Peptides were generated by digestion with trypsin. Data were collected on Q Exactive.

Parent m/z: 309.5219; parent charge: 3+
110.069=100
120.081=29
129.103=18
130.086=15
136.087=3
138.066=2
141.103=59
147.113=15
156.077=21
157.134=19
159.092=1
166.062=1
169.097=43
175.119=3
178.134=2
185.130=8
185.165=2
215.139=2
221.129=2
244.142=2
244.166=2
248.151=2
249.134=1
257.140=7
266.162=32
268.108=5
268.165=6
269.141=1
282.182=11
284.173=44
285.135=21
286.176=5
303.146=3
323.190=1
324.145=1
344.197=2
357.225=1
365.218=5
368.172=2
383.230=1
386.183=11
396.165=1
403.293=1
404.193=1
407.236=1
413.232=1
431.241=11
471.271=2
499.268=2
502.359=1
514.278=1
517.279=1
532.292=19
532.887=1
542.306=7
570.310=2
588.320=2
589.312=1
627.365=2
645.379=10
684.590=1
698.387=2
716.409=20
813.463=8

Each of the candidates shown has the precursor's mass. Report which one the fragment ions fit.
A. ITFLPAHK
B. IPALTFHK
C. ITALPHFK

The peptide is IPALTFHK (B). Matched fragment ions of the b and y series: 5 for A, 10 for B and 6 for C.

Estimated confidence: very strong, 99%
Annotation: 110.069 H immonium | 120.081 F immonium | 129.103 y1-H2O | 130.086 y1-NH3 | 141.103 int PA-CO | 147.113 y1 | 157.134 int AL-CO | 169.097 int PA | 185.130 int AL | 215.139 int LT | 257.140 int FH-CO | 266.162 y2-H2O | 268.165 int ALT-H2O | 282.182 b3 | 284.173 y2 | 285.135 int FH | 286.176 int ALT | 323.190 y5++ | 368.172 int TFH-H2O | 383.230 int PALT | 386.183 int TFH | 407.236 y7++ | 413.232 y3-H2O | 431.241 y3 | 499.268 int LTFH | 514.278 y4-H2O | 532.292 y4 | 627.365 y5-H2O | 645.379 y5 | 716.409 y6 | 813.463 y7